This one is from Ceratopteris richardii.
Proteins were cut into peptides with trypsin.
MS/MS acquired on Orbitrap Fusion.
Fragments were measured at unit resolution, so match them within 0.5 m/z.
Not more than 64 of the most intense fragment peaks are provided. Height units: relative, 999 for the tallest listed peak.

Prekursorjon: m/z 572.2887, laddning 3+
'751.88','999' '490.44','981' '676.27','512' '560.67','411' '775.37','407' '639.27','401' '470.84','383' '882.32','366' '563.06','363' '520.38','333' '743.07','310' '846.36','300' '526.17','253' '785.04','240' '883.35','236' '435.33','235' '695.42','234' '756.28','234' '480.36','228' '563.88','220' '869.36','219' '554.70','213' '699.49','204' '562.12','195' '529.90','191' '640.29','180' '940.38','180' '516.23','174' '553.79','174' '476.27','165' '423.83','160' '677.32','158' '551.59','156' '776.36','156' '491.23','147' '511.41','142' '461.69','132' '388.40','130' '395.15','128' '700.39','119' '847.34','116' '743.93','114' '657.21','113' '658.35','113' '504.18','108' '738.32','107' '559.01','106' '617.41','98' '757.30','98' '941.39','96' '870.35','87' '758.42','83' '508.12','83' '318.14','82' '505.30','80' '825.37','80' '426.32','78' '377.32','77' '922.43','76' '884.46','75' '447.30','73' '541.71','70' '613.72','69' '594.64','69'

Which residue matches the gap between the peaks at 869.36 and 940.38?
They sit 71.02 apart, and that matches alanine (A) (residue mass 71.04).

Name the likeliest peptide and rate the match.
DDSPLEVIAVNDSGGVK
Confidence in the match: 99%

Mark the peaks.
318.14,b3
388.40,y8^2
423.83,y9^2
426.32,b8-18^2
435.33,b8^2
447.30,y5
461.69,b9-18^2
470.84,b9^2
480.36,y10^2
520.38,b10^2
529.90,y11^2
562.12,y6
657.21,b6
676.27,y7
677.32,y7+i
699.49,y14^2
738.32,b7-18
743.07,y15^2
756.28,b7
757.30,b7+i
775.37,y8
776.36,y8+i
785.04,b16^2
846.36,y9
847.34,y9+i
869.36,b8
870.35,b8+i
922.43,b9-18
940.38,b9
941.39,b9+i

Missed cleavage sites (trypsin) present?
Missed cleavages: none.

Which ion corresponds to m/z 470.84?
The m/z 470.84 peak is b9^2, meaning the first 9 residues (DDSPLEVIA), charge 2+.

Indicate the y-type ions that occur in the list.
y5, y6, y7, y8, y9, y10, y11, y14 and y15.

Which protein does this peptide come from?
Glyceraldehyde-3-phosphate dehydrogenase (KP509_32G068400, A0A8T2QUK8), residues 91 to 107.